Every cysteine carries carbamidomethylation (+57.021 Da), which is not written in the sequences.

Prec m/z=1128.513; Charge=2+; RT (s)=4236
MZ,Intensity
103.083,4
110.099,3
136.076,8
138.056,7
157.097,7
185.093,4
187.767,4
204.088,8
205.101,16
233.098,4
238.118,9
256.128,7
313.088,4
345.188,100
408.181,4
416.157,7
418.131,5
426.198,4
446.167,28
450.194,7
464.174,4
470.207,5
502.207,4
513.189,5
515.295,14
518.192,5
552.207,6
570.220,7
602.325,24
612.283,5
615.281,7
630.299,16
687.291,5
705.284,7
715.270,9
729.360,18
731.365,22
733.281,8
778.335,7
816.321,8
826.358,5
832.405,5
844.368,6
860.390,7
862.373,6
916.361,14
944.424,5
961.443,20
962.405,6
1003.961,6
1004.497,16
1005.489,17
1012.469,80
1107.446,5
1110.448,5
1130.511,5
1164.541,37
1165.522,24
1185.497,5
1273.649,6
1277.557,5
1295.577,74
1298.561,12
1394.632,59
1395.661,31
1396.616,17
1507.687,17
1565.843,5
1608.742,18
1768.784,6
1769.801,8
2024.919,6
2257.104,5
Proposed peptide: TMPSACTLVMCSSVESGLP[Oxidation]GR, 0.99
Mods: oxidation on P19; Formula: C90H154N26O33S4; Monoisotopic mass: 2255.0054 Da; Backbone bonds with an ion: 12 of 20; Taxon: Homo sapiens
Fragment annotation:
- int PS-28, 157.097
- int PS, 185.093
- a2, 205.101
- b2, 233.098
- int PSA-18, 238.118
- int PSA, 256.128
- y3, 345.188
- int PSAC, 416.157
- b5-18, 470.207
- y5, 515.295
- y6, 602.325
- y7, 731.365
- b8-18, 844.368
- b8, 862.373
- b9, 961.443
- y19-17^2+, 1003.961
- y10, 1004.497
- y19^2+, 1012.469
- y11, 1164.541
- y12-18, 1277.557
- y12, 1295.577
- y13, 1394.632
- y15, 1608.742
- y16, 1768.784
- y16 isotope, 1769.801
- b19, 2024.919

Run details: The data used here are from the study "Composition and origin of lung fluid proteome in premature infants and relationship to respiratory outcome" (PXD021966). Species: Homo sapiens. Sample conditions: material: tracheal aspirate; clinical group: intubated premature infant with lung injury. The proteins underwent trypsin digestion. Precursors were fragmented using HCD; instrument: Q Exactive.